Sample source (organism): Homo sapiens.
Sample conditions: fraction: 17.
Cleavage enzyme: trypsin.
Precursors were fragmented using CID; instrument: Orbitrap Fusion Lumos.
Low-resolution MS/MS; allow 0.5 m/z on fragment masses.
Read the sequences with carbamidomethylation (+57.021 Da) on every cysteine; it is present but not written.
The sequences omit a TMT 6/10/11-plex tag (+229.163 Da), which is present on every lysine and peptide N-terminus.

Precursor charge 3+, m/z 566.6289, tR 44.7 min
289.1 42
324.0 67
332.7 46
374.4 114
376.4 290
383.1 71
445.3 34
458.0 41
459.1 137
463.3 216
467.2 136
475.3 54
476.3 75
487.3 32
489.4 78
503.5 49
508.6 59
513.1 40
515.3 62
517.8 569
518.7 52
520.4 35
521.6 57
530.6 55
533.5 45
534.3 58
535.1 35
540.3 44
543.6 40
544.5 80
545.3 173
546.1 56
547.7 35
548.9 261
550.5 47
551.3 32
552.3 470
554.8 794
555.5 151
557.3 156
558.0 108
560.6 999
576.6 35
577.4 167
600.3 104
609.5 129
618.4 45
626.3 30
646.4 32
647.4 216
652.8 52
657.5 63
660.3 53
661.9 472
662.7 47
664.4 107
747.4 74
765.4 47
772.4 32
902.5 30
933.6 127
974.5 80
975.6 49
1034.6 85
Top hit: ATEESWTSNSK
Conf.: very strong
Cleavages seen: 7 of 10
Taxon: Homo sapiens
Annotated peaks: b(5) 2+ or y(5)-H2O 2+ 374.4, y(1) 376.4, y(2)-H2O 445.3, y(2) 463.3, b(6) 2+ 467.2, b(7) 2+ 517.8, b(8)-H2O 2+ 552.3, prec-H2O 3+ 560.6, y(3) 577.4, b(9)-H2O 2+ 609.5, b(9) 2+ 618.4, y(4)-H2O 646.4, y(4)-NH3 647.4, b(4) 660.3, b(10) 2+ 661.9, y(4) 664.4, b(5) 747.4, y(5) 765.4, b(6) or y(6)-H2O 933.6, b(7) 1034.6